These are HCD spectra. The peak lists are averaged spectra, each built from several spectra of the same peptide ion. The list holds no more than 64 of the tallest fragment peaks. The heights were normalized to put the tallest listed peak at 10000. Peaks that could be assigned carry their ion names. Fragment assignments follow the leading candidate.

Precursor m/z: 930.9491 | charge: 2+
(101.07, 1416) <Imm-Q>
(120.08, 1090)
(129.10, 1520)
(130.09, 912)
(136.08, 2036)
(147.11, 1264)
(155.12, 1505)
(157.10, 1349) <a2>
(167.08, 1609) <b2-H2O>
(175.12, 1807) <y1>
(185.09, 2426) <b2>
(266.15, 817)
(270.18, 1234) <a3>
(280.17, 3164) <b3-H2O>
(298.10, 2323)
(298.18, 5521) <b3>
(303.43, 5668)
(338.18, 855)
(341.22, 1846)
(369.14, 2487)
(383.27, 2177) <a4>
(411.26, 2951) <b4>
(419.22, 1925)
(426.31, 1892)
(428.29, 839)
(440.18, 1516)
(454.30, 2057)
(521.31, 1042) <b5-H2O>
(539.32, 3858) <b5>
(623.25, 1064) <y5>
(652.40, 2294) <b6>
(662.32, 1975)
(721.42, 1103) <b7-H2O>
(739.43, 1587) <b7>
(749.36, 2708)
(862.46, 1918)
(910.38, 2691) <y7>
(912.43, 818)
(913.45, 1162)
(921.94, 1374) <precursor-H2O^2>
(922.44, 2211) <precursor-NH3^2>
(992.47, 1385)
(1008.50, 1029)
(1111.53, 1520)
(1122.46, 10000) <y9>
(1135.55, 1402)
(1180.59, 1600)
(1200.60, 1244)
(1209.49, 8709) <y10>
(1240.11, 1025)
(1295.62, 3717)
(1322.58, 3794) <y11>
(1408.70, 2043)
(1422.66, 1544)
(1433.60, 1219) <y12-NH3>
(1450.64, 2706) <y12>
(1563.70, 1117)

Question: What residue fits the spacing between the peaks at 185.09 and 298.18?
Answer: It works out to 113.09, which fits leucine or isoleucine (L/I) (residue mass 113.08).

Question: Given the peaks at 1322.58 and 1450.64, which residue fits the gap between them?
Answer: The interval measures 128.06 and matches glutamine (Q), residue mass 128.06.

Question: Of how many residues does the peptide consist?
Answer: It has 16 residues.

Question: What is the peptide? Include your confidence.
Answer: PSLLQLSPDWTSNSC(cam)R
Confidence: 99%

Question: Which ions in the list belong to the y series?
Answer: y1, y5, y7, y9, y10, y11 and y12.

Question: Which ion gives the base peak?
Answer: m/z 1122.46 is y9: the last 9 residues (PDWTSNSCR), charge 1+.

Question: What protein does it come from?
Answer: Colicin I receptor (cirA, P17315), residues 421 to 436.

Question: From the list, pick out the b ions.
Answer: b2, b3, b4, b5, b6 and b7.